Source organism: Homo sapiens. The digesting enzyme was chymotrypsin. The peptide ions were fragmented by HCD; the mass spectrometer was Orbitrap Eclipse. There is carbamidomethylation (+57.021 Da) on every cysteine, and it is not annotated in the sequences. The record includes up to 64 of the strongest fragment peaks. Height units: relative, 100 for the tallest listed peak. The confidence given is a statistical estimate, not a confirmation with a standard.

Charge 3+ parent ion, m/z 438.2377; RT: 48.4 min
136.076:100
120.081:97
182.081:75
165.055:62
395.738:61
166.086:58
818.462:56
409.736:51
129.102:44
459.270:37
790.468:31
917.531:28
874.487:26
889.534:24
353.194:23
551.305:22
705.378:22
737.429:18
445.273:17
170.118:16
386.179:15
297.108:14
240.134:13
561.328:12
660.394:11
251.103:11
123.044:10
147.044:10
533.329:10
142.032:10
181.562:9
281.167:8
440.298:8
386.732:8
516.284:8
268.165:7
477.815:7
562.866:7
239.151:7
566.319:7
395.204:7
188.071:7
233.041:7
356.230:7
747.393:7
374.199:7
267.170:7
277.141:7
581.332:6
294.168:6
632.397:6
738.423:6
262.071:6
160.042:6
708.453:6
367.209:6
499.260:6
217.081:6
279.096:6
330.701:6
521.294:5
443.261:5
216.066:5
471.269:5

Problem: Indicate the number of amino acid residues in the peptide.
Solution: Its length is 12 residues.

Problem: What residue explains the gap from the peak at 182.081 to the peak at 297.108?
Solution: The spacing comes out at 115.027. That corresponds to aspartate (D), residue mass 115.027.

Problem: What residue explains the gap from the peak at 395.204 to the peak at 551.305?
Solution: Subtraction gives 156.101, which matches the residue mass of arginine (R) (156.101).

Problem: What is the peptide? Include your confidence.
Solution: GSIHRPGIVVDY (0.99)

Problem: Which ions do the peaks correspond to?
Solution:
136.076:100 immonium Y
120.081:97 unassigned
182.081:75 y1
165.055:62 unassigned
395.738:61 unassigned
166.086:58 unassigned
818.462:56 b8
409.736:51 b8^2
129.102:44 unassigned
459.270:37 b9^2
790.468:31 a8
917.531:28 b9
874.487:26 unassigned
889.534:24 a9
353.194:23 b7^2
551.305:22 b5
705.378:22 b7
737.429:18 unassigned
445.273:17 unassigned
170.118:16 unassigned
386.179:15 unassigned
297.108:14 y2
240.134:13 b3-H2O
561.328:12 unassigned
660.394:11 unassigned
251.103:11 unassigned
123.044:10 unassigned
147.044:10 unassigned
533.329:10 unassigned
142.032:10 unassigned
181.562:9 unassigned
281.167:8 unassigned
440.298:8 unassigned
386.732:8 unassigned
516.284:8 unassigned
268.165:7 internal-PGI
477.815:7 unassigned
562.866:7 unassigned
239.151:7 unassigned
566.319:7 b11^2
395.204:7 b4
188.071:7 unassigned
233.041:7 unassigned
356.230:7 unassigned
747.393:7 unassigned
374.199:7 unassigned
267.170:7 unassigned
277.141:7 unassigned
581.332:6 internal-PGIVVD
294.168:6 unassigned
632.397:6 unassigned
738.423:6 unassigned
262.071:6 unassigned
160.042:6 unassigned
708.453:6 unassigned
367.209:6 a4
499.260:6 unassigned
217.081:6 unassigned
279.096:6 y2-H2O
330.701:6 unassigned
521.294:5 unassigned
443.261:5 unassigned
216.066:5 unassigned
471.269:5 unassigned